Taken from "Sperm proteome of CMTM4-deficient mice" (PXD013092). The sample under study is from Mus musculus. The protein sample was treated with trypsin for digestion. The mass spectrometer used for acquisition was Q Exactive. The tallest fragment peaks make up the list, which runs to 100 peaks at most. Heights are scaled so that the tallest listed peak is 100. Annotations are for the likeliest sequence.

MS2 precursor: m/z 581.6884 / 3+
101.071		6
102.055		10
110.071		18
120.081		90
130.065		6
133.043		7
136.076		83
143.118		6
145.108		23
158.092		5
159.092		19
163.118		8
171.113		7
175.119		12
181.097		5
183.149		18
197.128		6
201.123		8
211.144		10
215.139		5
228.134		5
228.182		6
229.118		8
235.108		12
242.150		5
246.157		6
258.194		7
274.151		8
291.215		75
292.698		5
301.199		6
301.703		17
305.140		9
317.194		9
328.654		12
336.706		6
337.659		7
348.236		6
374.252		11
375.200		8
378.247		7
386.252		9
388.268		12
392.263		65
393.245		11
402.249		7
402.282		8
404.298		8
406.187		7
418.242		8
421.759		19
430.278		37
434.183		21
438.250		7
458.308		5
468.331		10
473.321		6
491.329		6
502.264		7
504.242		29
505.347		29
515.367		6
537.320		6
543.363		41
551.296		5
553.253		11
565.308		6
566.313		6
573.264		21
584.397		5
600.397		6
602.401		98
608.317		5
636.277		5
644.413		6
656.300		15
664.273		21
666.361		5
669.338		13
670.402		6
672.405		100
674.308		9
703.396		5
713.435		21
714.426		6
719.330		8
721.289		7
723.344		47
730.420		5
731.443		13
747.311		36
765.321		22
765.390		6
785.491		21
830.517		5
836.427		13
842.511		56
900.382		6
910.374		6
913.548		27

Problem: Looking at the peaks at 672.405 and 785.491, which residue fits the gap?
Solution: The spacing comes out at 113.086. That corresponds to leucine or isoleucine (L/I), residue mass 113.084.

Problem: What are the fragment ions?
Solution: y1 +K(itraq4) (291.215); y2 +T (392.263); y3 +L (505.347); y4 +P (602.401); y4++ (301.703); y5 +E (731.443); y6 +V (830.517); b2 +(itraq4)-AT (317.194); b3 +L (430.278); b4 +L (543.363); b5 +E (672.405); b6 +L (785.491); b7 +G (842.511); b8 +A (913.548); y2-H2O (374.252); y4-H2O++ (292.698); y5-H2O (713.435); a3 (402.282); a4 (515.367); a5 (644.413); internal LG-CO (143.118); internal LG (171.113); internal PL-CO (183.149); internal TL-H2O (197.128); internal VE-CO (201.123); internal PL (211.144); internal TL (215.139); internal GAV (228.134); internal VE (229.118); internal LGA (242.150); imm. E (102.055); tag ion (145.108)

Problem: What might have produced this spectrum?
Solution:
1. (itraq4)-ATLLELGAVEPLTK(itraq4), 99%

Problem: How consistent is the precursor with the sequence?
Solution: Calculation gives m/z 581.6884, hence an error of 0.0 ppm.